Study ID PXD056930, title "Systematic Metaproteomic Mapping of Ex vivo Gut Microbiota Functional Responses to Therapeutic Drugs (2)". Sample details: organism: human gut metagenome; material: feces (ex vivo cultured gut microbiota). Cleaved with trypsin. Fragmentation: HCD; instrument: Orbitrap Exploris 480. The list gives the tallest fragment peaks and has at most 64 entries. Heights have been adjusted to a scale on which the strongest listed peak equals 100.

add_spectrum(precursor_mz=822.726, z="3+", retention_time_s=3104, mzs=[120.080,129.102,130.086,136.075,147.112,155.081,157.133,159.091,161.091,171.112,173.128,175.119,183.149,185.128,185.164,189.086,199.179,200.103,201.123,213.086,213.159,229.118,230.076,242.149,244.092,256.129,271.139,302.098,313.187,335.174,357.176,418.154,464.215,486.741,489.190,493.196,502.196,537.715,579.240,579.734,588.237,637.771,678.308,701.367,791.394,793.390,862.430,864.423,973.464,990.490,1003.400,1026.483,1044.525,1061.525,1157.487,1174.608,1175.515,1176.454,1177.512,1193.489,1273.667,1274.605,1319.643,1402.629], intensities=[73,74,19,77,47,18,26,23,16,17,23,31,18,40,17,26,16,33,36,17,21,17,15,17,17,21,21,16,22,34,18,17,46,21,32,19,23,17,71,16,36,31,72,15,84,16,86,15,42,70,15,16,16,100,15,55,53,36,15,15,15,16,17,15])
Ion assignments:
- y1-H2O, 129.102
- y1-NH3, 130.086
- y1, 147.112
- LA-CO internal, 157.133
- a2, 161.091
- TV-CO internal, 173.128
- LA internal, 185.128
- VL-CO internal, 185.164
- b2, 189.086
- AQ internal, 200.103
- TV internal, 201.123
- VL internal, 213.159
- DN internal, 230.076
- AGD internal, 244.092
- AQA internal, 271.139
- DEG internal, 302.098
- LAQ internal, 313.187
- y3, 335.174
- b4, 418.154
- y4, 464.215
- y9-H2O++, 486.741
- b5, 489.190
- y5, 579.240
- y6, 678.308
- y7, 791.394
- y8, 862.430
- y9-NH3, 973.464
- y9, 990.490
- b11-H2O, 1003.400
- y10, 1061.525
- y11, 1174.608
- b13-NH3, 1176.454
- b13, 1193.489
- y12, 1273.667
First choice: TSDNAGDGTTTATVLAQAIVDEGMK - confident, 99%
Share of listed intensity explained: 64%
Bonds covered: 14 of 24
Measured neutral mass: 2465.156 Da